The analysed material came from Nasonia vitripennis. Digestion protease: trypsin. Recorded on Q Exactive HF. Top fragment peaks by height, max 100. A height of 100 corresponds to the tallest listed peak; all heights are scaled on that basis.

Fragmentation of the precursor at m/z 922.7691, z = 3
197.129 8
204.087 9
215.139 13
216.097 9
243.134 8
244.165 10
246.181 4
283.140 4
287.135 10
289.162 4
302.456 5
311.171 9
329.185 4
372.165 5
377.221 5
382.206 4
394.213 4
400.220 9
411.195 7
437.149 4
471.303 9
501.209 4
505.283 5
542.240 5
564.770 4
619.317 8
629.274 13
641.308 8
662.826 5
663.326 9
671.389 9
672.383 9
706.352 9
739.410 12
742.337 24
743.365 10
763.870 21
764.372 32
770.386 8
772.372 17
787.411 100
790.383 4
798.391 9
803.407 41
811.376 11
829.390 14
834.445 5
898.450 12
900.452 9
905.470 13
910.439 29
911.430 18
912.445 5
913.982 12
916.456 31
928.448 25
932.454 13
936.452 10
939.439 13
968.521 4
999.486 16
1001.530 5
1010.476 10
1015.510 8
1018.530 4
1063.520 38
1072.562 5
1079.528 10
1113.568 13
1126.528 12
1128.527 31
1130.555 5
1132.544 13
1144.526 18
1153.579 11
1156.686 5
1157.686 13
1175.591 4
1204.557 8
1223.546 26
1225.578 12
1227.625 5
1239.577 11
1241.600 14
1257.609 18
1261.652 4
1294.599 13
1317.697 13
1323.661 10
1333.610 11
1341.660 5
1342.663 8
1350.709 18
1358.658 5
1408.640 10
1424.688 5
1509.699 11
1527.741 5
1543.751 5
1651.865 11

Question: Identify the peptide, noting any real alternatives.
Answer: AYHEQLSVSEITNAC[Carbamidomethyl]FEPANQMVK
Confidence: 99%

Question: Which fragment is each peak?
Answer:
197.13 int IT-18
215.14 int IT
216.10 int TN
243.13 int EI
246.18 y2
283.14 int PAN
287.14 int TNA
372.17 b3
377.22 y3
394.21 y7^2+
400.22 int ITNA
411.20 int PANQ
437.15 int C[Carbamidomethyl]FE
501.21 b4
505.28 y4
542.24 int PANQM
619.32 y5
629.27 b5
641.31 int PANQMV
742.34 b6
763.87 b14-17^2+
764.37 b14-17^2+ isotope
770.39 y7-17
772.37 b14^2+
787.41 y7
811.38 b7-18
829.39 b7
898.45 y8-18
900.45 a8
910.44 b8-18
911.43 b8-17
916.46 y8
928.45 b8
1063.52 y9
1126.53 b10-18
1144.53 b10
1223.55 y10
1239.58 b11-18
1257.61 b11
1294.60 y11
1358.66 b12
1408.64 y12
1509.70 y13
1543.75 b14